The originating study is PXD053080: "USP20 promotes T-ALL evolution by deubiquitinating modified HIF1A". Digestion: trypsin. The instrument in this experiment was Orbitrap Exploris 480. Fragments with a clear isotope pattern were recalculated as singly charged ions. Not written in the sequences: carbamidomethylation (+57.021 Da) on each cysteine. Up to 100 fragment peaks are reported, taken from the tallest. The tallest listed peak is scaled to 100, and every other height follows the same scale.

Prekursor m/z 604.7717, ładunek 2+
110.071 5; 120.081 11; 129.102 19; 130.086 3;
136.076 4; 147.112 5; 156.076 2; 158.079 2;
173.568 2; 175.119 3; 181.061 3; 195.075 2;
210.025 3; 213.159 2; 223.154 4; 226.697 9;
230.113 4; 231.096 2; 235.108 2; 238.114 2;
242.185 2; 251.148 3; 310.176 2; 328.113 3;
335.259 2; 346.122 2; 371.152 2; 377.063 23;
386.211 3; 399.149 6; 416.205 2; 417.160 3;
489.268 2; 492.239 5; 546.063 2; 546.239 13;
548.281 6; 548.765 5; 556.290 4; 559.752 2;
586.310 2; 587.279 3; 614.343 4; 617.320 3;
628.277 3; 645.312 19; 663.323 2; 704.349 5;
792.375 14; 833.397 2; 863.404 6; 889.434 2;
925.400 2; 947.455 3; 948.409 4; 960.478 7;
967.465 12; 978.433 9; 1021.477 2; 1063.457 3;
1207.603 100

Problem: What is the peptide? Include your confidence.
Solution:
* ETDAFVCRPN (high)

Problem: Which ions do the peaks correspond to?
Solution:
120.081 → imm(F)
230.113 → y2
231.096 → b2
328.113 → b3-H2O
346.122 → b3
386.211 → y3
399.149 → b4-H2O
416.205 → internal VCR
417.160 → b4
546.239 → y4
628.277 → y5-NH3
645.312 → y5
792.375 → y6
863.404 → y7
978.433 → y8

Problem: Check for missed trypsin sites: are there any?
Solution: None were missed.